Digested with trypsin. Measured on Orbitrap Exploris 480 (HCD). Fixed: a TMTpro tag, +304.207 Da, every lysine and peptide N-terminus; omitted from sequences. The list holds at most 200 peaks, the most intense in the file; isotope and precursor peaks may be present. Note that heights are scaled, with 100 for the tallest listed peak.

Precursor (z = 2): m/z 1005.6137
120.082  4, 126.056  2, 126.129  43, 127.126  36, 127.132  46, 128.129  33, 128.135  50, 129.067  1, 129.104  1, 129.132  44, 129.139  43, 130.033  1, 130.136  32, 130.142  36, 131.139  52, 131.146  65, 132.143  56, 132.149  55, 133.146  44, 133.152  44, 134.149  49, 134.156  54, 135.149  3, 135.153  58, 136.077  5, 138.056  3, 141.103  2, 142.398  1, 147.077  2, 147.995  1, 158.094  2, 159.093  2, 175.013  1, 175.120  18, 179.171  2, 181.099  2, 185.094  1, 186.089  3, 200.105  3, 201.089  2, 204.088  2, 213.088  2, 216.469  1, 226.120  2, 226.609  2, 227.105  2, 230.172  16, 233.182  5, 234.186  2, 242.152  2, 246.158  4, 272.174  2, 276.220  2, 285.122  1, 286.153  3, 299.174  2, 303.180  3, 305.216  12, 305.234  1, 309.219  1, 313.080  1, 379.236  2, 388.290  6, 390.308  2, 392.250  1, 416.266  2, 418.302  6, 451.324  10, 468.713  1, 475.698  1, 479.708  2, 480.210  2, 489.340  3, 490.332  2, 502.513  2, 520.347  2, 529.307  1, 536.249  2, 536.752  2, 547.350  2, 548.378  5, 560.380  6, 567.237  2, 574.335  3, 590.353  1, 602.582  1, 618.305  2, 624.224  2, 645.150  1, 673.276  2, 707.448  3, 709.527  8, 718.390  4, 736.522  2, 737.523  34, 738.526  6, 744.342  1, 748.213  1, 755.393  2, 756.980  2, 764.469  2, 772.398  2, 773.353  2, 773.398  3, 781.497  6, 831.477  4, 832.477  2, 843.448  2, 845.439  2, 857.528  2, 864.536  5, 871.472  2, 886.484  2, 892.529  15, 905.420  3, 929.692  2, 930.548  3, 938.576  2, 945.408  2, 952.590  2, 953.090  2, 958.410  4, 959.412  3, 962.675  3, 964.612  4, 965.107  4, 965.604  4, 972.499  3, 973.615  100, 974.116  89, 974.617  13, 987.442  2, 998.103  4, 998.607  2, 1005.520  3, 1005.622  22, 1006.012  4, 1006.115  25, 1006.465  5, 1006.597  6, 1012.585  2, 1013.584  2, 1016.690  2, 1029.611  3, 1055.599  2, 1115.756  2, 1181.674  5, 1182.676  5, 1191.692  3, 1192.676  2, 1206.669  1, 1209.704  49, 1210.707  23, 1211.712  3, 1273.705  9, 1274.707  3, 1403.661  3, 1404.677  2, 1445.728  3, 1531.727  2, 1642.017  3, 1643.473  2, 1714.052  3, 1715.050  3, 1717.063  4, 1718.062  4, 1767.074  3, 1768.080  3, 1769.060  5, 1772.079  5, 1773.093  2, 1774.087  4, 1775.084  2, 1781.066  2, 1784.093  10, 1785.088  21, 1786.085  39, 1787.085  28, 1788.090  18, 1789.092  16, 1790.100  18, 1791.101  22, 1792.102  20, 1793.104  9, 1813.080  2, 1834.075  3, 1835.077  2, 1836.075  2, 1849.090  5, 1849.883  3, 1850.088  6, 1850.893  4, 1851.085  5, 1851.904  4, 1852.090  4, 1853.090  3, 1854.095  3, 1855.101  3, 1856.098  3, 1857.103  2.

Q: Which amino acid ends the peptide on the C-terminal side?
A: Arginine [R].

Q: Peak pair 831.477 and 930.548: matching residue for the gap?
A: Gap: 99.071 | Match: valine (V) | Residue mass: 99.068

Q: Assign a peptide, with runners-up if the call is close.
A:
1. KPM[Oxidation]VVLGSSALQR (0.99)

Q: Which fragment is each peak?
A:
reporter: 126.13
reporter: 127.13
reporter: 127.13
reporter: 128.13
reporter: 128.14
reporter: 129.13
reporter: 129.14
reporter: 130.14
reporter: 130.14
reporter: 131.14
reporter: 131.15
reporter: 132.14
reporter: 132.15
reporter: 133.15
reporter: 133.15
reporter: 134.15
reporter: 134.16
reporter: 135.15
reporter: 135.15
y1-NH3: 158.09
y1: 175.12
y2-NH3: 286.15
y2: 303.18
tag ion: 305.22
y3: 416.27
y5: 574.34
a1: 709.53
y7: 718.39
b1: 737.52
b1 iso1: 738.53
y8: 831.48
y8 iso1: 832.48
y9: 930.55
precursor-CH4SO++: 973.62
precursor-CH4SO++ iso1: 974.12
precursor-CH4SO++ iso2: 974.62
y10-NH3: 1012.59
y10-NH3 iso1: 1013.58
b4-CH4SO: 1016.69
y10: 1029.61
b5-CH4SO: 1115.76
y12-CH4SO: 1209.70
y12-CH4SO iso1: 1210.71
y12-CH4SO iso2: 1211.71
y12: 1273.71
y12 iso1: 1274.71

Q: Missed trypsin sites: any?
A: Count: 0.

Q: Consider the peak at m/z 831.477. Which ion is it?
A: m/z 831.477 represents y8, namely the last 8 residues (LGSSALQR), charge 1+.

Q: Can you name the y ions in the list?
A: y1, y2, y3, y5, y7, y8, y9, y10 and y12.

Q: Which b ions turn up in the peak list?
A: b1.